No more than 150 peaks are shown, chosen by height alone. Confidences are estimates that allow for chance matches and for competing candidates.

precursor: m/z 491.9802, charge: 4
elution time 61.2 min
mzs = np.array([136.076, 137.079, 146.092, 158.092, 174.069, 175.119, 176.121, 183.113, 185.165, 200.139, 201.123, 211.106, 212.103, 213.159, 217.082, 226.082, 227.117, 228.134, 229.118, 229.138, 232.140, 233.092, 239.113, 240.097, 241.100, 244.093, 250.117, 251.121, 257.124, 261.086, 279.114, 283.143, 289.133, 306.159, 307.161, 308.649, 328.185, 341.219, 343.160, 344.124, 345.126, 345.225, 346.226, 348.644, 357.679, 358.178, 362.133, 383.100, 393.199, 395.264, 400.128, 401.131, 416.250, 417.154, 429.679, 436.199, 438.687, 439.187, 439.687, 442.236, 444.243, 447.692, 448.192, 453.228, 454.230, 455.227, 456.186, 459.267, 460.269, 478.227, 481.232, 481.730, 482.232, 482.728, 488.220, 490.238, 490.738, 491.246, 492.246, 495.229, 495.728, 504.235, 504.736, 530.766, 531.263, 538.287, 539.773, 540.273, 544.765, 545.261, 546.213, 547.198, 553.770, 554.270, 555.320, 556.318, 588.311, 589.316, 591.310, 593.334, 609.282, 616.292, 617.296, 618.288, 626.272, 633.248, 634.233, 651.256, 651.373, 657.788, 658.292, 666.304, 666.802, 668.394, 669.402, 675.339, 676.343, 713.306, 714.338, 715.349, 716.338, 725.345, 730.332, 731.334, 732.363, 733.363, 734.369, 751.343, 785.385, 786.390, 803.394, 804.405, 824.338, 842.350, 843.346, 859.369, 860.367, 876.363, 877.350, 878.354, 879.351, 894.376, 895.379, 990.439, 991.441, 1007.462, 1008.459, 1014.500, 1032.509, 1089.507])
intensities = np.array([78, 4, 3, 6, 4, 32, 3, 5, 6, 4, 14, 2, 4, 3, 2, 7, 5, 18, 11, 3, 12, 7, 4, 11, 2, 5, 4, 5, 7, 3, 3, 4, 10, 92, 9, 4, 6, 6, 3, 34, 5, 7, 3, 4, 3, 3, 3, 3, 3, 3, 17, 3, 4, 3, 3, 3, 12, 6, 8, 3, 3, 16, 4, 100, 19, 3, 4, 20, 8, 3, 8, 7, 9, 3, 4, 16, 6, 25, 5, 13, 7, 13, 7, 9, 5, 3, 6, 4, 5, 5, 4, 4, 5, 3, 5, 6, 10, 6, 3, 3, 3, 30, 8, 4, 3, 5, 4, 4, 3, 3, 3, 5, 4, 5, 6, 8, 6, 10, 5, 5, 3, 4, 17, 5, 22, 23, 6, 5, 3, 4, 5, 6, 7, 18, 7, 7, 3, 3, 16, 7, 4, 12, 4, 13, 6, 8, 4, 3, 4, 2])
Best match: QQC(+57.02)FSKDIVENYFMR
Estimated probability: 0.99
Lower-ranked matches: n/a
Modifications: carbamidomethylation on C3
Precursor error: -0.2 ppm
Explained intensity: 62%
Bonds covered: 11 of 14
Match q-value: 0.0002
Species: Homo sapiens
Precursor neutral mass: 1963.892 Da
Peak assignments: y(1) 175.12 | y(2) 306.16 | y(3) 453.23 | y(3)++ 227.12 | y(4) 616.29 | y(4)++ 308.65 | y(5) 730.33 | y(6) 859.37 | b(2) 257.12 | b(3) 417.15 | b(5) 651.26 | b(7) 894.38 | b(7)++ 447.69 | b(8) 1007.46 | b(8)++ 504.24 | b(9)++ 553.77 | b(10)++ 618.29 | y(1)-NH3 158.09 | y(2)-NH3 289.13 | y(3)-NH3 436.20 | y(5)-NH3 713.31 | y(6)-NH3 842.35 | b(2)-H2O 239.11 | b(2)-NH3 240.10 | b(3)-NH3 400.13 | b(4)-H2O 546.21 | b(4)-NH3 547.20 | b(5)-H2O 633.25 | b(5)-NH3 634.23 | b(7)-H2O 876.36 | b(7)-NH3 877.35 | b(7)-H2O++ 438.69 | b(8)-NH3 990.44 | b(8)-H2O++ 495.23 | b(9)-NH3 1089.51 | b(9)-H2O++ 544.77 | b(10)-H2O++ 609.28 | b(11)-H2O++ 666.30 | int(IV-CO) 185.17 | int(DI-CO) 201.12 | int(IV) 213.16 | int(EN-H2O) 226.08 | int(DI) 229.12 | int(EN) 244.09 | int(FM-CO) 251.12 | int(FM) 279.11 | int(DIV) 328.19 | int(VEN) 343.16 | int(SKDI) 444.24 | int(FSKD) 478.23 | immonium Y 136.08 | immonium Y M+1 137.08 | y(1) M+1 176.12 | b(2)-NH3 M+1 241.10 | y(2) M+1 307.16 | b(3)-NH3 M+1 401.13 | b(7)-H2O++ M+1 439.19 | b(7)++ M+1 448.19 | y(3) M+1 454.23 | b(8)-H2O++ M+1 495.73 | b(8)++ M+1 504.74 | b(9)++ M+1 554.27 | y(4) M+1 617.30 | b(11)-H2O++ M+1 666.80 | y(5) M+1 731.33 | y(6)-NH3 M+1 843.35 | y(6) M+1 860.37 | b(7)-NH3 M+1 878.35 | b(7)-NH3 M+2 879.35 | b(7) M+1 895.38 | b(8)-NH3 M+1 991.44 | b(8) M+1 1008.46
Probably mixed in: LNLVDLAGSENIGR/3 at m/z 490.94, with b(2) 228.13 | y(2) 232.14 | b(3) 341.22 | y(3) 345.23 | y(4) 459.27 | y(5) 588.31 | b(6) 668.39 | y(6) 675.34 | y(7) 732.36

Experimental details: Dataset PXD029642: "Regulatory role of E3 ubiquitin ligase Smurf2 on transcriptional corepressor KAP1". Derived from Homo sapiens. Sample details: strain: HEK293T; material: cells; genotype: FLAG-KAP1 overexpression. Digestion enzyme: trypsin. The peptide ions were fragmented by HCD; the mass spectrometer was Q Exactive.